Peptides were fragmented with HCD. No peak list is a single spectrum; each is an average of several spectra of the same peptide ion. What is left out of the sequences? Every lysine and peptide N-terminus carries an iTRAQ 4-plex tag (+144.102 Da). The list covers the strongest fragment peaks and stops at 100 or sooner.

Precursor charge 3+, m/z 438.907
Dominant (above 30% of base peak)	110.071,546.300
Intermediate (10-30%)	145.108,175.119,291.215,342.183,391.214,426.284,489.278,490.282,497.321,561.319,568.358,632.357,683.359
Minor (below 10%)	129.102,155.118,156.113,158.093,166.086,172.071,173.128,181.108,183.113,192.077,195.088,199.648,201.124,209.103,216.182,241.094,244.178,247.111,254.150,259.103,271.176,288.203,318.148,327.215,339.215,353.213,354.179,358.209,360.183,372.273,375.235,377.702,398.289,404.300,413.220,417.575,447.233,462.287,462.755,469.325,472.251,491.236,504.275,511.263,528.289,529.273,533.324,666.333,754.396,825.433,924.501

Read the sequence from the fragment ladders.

Neutral precursor mass: 1313.699 Da, from m/z 438.907 at charge 3+.

y series from the C-terminal end, starting value H2O + H+ (19.018):
y1 175.119: +156.101 = R
y2 288.203: +113.084 = L/I
y3 375.235: +87.032 = S
y4 489.278: +114.043 = N
y5 546.300: +57.022 = G
y6 683.359: +137.059 = H
y7 754.396: +71.037 = A
y8 825.433: +71.037 = A
y9 924.501: +99.068 = V
Gap between the last y ion and the whole peptide (MH+): 390.21 = maybe M(+15.99) + V, after taking off the terminal +144.10; order not shown

The b series is read from the N-terminus and starts from a proton (1.007):
b1 244.178: +243.171 = V with the terminal +144.10
b2 391.214: +147.036 = M(+15.99)
b3 490.282: +99.068 = V
b4 561.319: +71.037 = A
b5 632.357: +71.038 = A

Peptide match VM[+15.9949]VAAHGNSLR; calc. mass 1313.700 Da. Note that the steps do not separate L from I.

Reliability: 99%
Ions assigned: H immonium = 110.071, tag ion = 145.108, y1-NH3 = 158.093, internal GN = 172.071, internal SL-CO = 173.128, y1 = 175.119, internal AH-CO = 181.108, internal SL-H2O = 183.113, internal HG = 195.088, internal SL = 201.124, internal AH = 209.103, a1 = 216.182, internal GNS-H2O = 241.094, b1 = 244.178, internal M[+15.9949]V = 247.111, internal GNS = 259.103, y2-NH3 = 271.176, y2 = 288.203, internal M[+15.9949]VA = 318.148, b2-CH4SO = 327.215, y6(2+) = 342.183, y3-NH3 = 358.209, y3 = 375.235, y7(2+) = 377.702, b2 = 391.214, y8(2+) = 413.220, prec-CH4SO(3+) = 417.575, b3-CH4SO = 426.284, a3 = 462.287, y9(2+) = 462.755, y4-NH3 = 472.251, y4 = 489.278, b3 = 490.282, b4-CH4SO = 497.321, y5-H2O = 528.289, y5-NH3 = 529.273, a4 = 533.324, y5 = 546.300, b4 = 561.319, b5-CH4SO = 568.358, b5 = 632.357, y6-NH3 = 666.333, y6 = 683.359, y7 = 754.396, y8 = 825.433, y9 = 924.501